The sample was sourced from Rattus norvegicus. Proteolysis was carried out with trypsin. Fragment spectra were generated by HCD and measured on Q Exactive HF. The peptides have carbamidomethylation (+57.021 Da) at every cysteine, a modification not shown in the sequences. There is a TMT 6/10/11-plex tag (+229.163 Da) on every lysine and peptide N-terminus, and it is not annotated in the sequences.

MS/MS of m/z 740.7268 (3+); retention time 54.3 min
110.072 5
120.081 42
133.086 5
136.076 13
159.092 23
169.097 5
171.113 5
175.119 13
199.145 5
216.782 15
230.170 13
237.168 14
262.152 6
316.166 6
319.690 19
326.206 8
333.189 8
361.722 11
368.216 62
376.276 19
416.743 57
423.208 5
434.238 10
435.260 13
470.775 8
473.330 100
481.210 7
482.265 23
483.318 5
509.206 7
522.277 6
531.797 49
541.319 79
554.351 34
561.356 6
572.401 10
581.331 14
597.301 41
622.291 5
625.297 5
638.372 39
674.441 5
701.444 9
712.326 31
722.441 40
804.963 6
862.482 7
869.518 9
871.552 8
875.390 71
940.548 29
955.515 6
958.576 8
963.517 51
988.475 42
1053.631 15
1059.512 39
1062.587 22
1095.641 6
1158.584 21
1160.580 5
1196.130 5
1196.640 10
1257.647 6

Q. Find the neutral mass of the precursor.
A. With 1.00728 as the proton mass, (m/z − 1.00728) × 3 = 2219.159 Da.

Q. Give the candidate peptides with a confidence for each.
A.
1. PVDPPPMVVALYDYTASR - 99%

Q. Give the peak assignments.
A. y1 = 175.119; y2 = 262.152; y3 = 333.189; y4 = 434.238; y5 = 597.301; y6 = 712.326; y7 = 875.390; y8 = 988.475; y9 = 1059.512; y10 = 1158.584; y11 = 1257.647; b3 = 541.319; b4 = 638.372; b7 = 963.517; b8 = 1062.587; y3-NH3 = 316.166; int(PPPM) = 423.208; int(PPPMV) = 522.277; immonium Y = 136.076; intact tag = 230.170

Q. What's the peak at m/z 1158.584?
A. The peak at m/z 1158.584 comes from y10, that is, the last 10 residues (VALYDYTASR), charge 1+.